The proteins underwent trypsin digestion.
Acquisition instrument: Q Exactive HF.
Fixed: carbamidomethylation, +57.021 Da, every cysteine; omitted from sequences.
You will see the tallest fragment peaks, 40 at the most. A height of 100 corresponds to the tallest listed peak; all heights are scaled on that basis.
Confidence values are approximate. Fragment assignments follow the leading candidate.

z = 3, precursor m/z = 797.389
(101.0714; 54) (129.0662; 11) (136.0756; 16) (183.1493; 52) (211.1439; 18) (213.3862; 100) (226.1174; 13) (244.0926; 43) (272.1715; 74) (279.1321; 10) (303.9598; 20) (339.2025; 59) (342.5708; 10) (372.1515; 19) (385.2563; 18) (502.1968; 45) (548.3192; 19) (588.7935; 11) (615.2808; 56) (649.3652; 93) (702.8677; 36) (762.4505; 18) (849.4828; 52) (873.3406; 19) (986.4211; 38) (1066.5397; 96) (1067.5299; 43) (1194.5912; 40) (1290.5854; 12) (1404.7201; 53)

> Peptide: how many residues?
Its length is 20 residues.

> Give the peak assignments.
272.1715 [y2] | 385.2563 [y3] | 548.3192 [y4] | 649.3652 [y5] | 762.4505 [y6] | 849.4828 [y7] | 1066.5397 [y9] | 1194.5912 [y10] | 1404.7201 [y12] | 702.8677 [y12++] | 244.0926 [b2] | 372.1515 [b3] | 873.3406 [b7] | 986.4211 [b8] | 588.7935 [y10-H2O++] | 183.1493 [internal-LP-CO] | 211.1439 [internal-LP] | 226.1174 [internal-QP] | 339.2025 [internal-PLQ] | 502.1968 [internal-PQM[+15.9949]E] | 615.2808 [internal-PQM[+15.9949]EL] | 101.0714 [immonium Q] | 136.0756 [immonium Y]

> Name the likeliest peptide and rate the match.
DQQPQM[+15.9949]ELPLQGCSITYIPR
How sure: 0.99
Alternative assignments: none found

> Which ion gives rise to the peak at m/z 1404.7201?
Identity of m/z 1404.7201: y12 - the last 12 residues (PLQGCSITYIPR), charge 1+.

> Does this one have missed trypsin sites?
Missed sites: 0.